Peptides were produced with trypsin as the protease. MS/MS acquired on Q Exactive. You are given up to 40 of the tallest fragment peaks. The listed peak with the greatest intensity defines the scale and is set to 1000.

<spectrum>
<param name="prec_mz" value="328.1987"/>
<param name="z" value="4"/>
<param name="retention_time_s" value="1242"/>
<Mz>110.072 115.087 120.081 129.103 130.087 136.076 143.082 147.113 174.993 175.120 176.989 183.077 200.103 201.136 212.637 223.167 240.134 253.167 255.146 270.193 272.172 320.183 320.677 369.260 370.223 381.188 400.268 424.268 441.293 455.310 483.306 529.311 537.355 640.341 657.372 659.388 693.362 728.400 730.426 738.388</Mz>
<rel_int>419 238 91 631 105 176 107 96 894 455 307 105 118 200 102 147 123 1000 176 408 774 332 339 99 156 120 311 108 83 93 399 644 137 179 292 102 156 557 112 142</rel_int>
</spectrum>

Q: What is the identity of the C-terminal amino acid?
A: Arginine, written R.

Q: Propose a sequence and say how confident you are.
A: LRVNVAQEKPR [99%]

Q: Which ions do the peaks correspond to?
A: y1 (175.120), internal AQ (200.103), b2-NH3 (253.167), y2-NH3 (255.146), b2 (270.193), y2 (272.172), y5-H2O^2 (320.183), y5-NH3^2 (320.677), b3 (369.260), internal RVN (370.223), y3 (400.268), a4 (455.310), b4 (483.306), y4 (529.311), y5-NH3 (640.341), y5 (657.372)

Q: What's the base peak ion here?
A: The ion at m/z 253.167 is b2-NH3, corresponding to the first 2 residues (LR), charge 1+ after loss of ammonia.

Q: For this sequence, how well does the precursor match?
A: With a calculated m/z of 328.1979, the error comes to +2.3 ppm.